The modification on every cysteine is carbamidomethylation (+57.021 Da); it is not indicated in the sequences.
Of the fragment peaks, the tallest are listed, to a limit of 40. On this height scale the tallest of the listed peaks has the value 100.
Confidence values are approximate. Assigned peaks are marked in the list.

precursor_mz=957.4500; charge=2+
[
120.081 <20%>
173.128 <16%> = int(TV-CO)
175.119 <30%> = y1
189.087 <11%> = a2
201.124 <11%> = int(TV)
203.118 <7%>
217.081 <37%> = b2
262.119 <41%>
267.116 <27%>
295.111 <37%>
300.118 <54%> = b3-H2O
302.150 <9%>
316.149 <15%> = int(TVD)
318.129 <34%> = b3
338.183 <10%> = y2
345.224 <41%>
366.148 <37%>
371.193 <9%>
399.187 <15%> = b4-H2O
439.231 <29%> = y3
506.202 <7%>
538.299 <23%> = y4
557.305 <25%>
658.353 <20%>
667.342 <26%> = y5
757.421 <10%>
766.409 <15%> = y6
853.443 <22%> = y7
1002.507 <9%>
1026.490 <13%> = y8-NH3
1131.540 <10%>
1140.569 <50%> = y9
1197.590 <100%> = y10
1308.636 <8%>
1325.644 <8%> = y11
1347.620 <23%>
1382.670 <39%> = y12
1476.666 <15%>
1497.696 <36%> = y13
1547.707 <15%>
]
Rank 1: SETVDGQGPW[Trp->Kynurenin]SVEVTYR
Chance of being right: 90%
Alternatives: none
PTMs: oxidation to kynurenine on W10 | Error: +2.7 ppm | Bond coverage: 14 of 16 | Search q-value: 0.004 | Observed mass: 1912.885 Da

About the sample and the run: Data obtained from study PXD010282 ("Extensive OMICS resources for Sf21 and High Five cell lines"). Organisms in this study: Spodoptera frugiperda and Trichoplusia ni. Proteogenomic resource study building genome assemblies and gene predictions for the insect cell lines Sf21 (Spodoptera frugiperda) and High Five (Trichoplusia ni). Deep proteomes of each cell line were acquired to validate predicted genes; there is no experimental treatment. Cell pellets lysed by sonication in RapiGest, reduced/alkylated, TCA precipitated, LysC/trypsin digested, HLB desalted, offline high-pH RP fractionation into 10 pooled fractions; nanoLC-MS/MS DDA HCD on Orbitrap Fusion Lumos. The sample: strain: Sf21; material: cells; extract: tryptic peptides, high pH reversed-phase prefractionated; method: MaxQuant Andromeda peak list, HCD FTMS. Digestion: trypsin. Peaks come from MaxQuant's processed lists, in which most multiply charged fragments are given as 1+.